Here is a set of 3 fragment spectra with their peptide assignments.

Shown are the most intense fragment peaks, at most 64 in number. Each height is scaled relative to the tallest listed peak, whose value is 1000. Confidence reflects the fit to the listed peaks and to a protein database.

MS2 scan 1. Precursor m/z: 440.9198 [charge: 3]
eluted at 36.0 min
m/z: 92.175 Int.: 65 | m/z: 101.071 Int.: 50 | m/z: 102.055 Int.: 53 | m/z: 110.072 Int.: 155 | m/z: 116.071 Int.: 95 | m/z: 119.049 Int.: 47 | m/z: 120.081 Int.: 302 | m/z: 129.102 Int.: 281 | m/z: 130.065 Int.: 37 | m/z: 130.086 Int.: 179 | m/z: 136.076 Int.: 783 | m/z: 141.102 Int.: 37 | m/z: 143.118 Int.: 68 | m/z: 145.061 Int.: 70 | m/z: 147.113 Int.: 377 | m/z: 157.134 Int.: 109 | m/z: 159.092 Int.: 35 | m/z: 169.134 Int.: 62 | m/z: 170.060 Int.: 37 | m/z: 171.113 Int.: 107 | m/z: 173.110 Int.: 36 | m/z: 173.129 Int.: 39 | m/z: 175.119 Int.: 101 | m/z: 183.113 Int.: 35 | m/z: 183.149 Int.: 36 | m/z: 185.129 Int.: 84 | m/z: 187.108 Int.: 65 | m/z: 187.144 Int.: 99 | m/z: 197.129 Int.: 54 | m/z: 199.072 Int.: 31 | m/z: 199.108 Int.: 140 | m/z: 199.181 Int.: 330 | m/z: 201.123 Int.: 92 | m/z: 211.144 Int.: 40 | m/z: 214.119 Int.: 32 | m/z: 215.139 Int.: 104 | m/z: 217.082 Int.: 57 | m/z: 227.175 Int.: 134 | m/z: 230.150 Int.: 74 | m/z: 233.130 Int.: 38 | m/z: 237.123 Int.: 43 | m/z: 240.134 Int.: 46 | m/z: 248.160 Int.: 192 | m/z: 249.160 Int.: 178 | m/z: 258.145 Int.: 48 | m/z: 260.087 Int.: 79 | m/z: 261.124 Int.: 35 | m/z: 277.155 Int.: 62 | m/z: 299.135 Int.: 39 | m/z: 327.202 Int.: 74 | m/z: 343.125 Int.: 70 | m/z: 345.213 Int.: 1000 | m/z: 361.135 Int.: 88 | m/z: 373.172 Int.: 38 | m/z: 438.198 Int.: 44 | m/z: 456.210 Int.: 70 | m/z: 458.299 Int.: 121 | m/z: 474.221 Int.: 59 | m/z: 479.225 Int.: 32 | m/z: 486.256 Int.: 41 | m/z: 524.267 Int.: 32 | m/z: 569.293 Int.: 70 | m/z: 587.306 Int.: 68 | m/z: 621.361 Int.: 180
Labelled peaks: 147.113 -> y1 +K, 248.160 -> y2 +T, 345.213 -> y3 +P, 173.110 -> y3++, 458.299 -> y4 +I, 621.361 -> y5 +Y, 227.175 -> b2 +LL, 486.256 -> b5 +SGD, 587.306 -> b6 +T, 129.102 -> y1-H2O, 130.086 -> y1-NH3, 230.150 -> y2-H2O, 116.071 -> y2-NH3++, 327.202 -> y3-H2O, 569.293 -> b6-H2O, 199.181 -> a2, 145.061 -> int SG, 171.113 -> int PT-CO, 173.129 -> int LS-CO, 183.113 -> int LS-H2O, 183.149 -> int IP-CO, 187.144 -> int TL-CO, 197.129 -> int TL-H2O, 199.072 -> int DT-H2O, 199.108 -> int PT, 201.123 -> int LS, 211.144 -> int IP, 215.139 -> int TL, 217.082 -> int DT, 240.134 -> int LSG-H2O, 249.160 -> int LY-CO, 258.145 -> int LSG, 260.087 -> int SGD, 277.155 -> int LY, 361.135 -> int SGDT, 373.172 -> int LSGD, 136.076 -> Imm-Y
Sequence: LLSGDTLYIPTK
Match probability: 0.99
Other contenders: -

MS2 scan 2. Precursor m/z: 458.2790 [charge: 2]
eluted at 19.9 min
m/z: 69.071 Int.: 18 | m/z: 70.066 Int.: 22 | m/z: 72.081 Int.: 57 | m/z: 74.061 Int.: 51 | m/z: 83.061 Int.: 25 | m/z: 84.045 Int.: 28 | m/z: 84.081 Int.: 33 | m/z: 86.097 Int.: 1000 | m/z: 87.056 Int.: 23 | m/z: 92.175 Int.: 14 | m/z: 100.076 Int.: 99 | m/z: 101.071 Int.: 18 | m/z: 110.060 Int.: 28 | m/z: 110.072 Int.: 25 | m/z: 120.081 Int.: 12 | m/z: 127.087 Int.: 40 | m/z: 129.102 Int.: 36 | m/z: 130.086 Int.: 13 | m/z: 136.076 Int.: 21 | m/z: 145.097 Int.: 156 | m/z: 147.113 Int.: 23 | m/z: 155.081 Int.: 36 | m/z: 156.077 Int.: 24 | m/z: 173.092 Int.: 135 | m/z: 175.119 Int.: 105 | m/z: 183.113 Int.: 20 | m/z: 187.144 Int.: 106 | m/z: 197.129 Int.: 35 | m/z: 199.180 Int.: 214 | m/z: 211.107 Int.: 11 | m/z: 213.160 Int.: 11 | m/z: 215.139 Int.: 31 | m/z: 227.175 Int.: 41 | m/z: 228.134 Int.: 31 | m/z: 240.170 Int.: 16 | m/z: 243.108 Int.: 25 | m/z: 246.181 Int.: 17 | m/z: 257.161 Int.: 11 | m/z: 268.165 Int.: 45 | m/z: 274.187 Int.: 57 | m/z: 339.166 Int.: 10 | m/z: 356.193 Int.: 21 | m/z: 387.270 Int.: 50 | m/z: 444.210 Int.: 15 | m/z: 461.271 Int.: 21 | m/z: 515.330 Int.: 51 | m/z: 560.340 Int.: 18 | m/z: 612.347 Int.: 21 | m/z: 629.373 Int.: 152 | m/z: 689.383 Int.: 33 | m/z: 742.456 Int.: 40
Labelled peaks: 175.119 -> y1 +R, 274.187 -> y2 +V, 387.270 -> y3 +L, 515.330 -> y4 +Q, 629.373 -> y5 +N, 742.456 -> y6 +I, 173.092 -> b2 +AT, 257.161 -> y2-NH3, 612.347 -> y5-NH3, 155.081 -> b2-H2O, 268.165 -> b3-H2O, 145.097 -> a2, 187.144 -> int TI-CO, 197.129 -> int TI-H2O, 213.160 -> int LV, 215.139 -> int TI, 228.134 -> int IN, 243.108 -> int NQ, 356.193 -> int INQ, 72.081 -> Imm-V, 74.061 -> Imm-T, 84.045 -> Imm-Q-NH3, 86.097 -> Imm-L/I, 87.056 -> Imm-N, 101.071 -> Imm-Q
Sequence: ATINQLVR via the M+1 peak
Match probability: 0.90
Other contenders: LIEVSGAVK (confidence 0.05)
More than one sequence is compatible with the scan.

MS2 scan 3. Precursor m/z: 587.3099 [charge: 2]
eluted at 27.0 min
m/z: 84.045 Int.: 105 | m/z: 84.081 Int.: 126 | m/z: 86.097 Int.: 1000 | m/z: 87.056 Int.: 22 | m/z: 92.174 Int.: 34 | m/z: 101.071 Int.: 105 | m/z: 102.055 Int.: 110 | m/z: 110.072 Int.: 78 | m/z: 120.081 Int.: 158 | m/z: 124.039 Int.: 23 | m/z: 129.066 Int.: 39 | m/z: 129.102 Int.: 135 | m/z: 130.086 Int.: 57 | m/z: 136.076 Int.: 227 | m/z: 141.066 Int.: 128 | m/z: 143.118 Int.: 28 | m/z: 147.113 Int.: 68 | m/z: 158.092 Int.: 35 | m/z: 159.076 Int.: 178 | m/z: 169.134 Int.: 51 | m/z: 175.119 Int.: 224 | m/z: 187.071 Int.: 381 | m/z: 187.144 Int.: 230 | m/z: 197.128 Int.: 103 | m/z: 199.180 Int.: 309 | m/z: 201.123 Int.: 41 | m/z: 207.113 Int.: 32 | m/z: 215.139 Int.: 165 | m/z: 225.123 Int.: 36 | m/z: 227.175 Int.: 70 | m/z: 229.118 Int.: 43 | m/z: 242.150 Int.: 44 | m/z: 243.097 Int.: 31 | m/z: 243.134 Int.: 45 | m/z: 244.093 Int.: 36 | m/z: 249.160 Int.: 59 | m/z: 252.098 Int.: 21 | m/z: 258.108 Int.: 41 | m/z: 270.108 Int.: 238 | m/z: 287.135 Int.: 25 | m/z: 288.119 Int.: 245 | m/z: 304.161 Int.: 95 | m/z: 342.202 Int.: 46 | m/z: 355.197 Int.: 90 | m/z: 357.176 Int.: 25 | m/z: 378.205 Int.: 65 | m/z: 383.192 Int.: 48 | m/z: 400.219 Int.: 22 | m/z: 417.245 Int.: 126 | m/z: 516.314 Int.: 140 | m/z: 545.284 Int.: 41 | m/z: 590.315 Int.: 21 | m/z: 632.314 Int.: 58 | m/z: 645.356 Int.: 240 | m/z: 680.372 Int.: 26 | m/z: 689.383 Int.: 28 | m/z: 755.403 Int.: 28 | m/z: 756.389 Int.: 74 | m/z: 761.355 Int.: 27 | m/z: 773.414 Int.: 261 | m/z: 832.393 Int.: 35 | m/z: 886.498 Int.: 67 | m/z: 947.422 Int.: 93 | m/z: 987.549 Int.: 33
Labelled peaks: 175.119 -> y1 +R, 304.161 -> y2 +E, 417.245 -> y3 +I, 516.314 -> y4 +V, 645.356 -> y5 +E, 773.414 -> y6 +Q, 886.498 -> y7 +L, 987.549 -> y8 +T, 187.071 -> b2 +GE, 288.119 -> b3 +T, 158.092 -> y1-NH3, 287.135 -> y2-NH3, 400.219 -> y3-NH3, 755.403 -> y6-H2O, 756.389 -> y6-NH3, 378.205 -> y6-H2O++, 270.108 -> b3-H2O, 383.192 -> b4-H2O, 159.076 -> a2, 187.144 -> int TL-CO, 197.128 -> int TL-H2O, 201.123 -> int EV-CO, 215.139 -> int TL, 225.123 -> int IE-H2O, 229.118 -> int EV, 242.150 -> int LQ, 243.134 -> int IE, 258.108 -> int QE, 342.202 -> int EVI, 357.176 -> int QEV, 84.045 -> Imm-E-H2O, 86.097 -> Imm-L/I, 101.071 -> Imm-Q, 102.055 -> Imm-E
Sequence: GETLQEVIER
Match probability: 0.99
Other contenders: -

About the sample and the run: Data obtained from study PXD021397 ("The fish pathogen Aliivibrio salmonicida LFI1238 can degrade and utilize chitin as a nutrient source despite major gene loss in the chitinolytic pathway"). The sample was obtained from Aliivibrio salmonicida LFI1238. Sample details: strain: LFI1238; medium: minimal medium with 1% beta-chitin as sole carbon source; time: mid-exponential phase. Digestion enzyme: trypsin. Mass spectrometer: Q Exactive. Fragmentation method: HCD.